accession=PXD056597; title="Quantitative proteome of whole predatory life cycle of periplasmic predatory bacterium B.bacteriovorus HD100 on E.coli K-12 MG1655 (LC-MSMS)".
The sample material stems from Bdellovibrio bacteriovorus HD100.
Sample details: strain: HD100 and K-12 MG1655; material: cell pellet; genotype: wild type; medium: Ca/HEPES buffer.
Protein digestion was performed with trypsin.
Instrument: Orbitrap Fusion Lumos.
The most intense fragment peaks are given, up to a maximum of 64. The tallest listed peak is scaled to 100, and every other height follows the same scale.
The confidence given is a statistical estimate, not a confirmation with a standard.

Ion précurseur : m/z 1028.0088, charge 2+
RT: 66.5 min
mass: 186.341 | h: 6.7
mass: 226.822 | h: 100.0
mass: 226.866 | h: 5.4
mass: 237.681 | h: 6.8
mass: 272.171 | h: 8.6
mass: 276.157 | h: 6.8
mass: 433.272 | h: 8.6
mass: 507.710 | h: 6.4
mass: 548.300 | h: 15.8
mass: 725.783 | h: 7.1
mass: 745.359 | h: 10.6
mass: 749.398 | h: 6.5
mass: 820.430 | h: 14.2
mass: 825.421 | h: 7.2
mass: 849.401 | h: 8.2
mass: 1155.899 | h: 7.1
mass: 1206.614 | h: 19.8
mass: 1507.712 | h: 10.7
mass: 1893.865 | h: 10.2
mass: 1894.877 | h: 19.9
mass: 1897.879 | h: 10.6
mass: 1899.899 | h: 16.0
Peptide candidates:
1) [TMTpro]-QDWDASVEAYSQVPR 0.90
Mods: a TMTpro tag on the N-terminus
Formula: C84[13C]7H136N22[15N]2O30
Calculated monoisotopic mass: 2054.0030 Da
Mass error: +0.0 ppm
Bond coverage: 6 of 14
Protein match: Tetratricopeptide repeat protein (Bd0831, Q6MPL8)
Species: Bdellovibrio bacteriovorus
Observed mass: 2054.003 Da
Residues whose order the peaks leave open: W3-D4, A5-E8, Y10-V13, P14-R15
Ion assignments: 272.171 [y(2) +PR]; 749.398 [y(6)]; 820.430 [y(7) +A]; 1206.614 [y(11)]; 1507.712 [y(13) +WD]; 433.272 [b(1) +[TMTpro]-Q]; 548.300 [b(2) +D]; 849.401 [b(4) +WD]; 745.359 [y(13)-H2O 2+]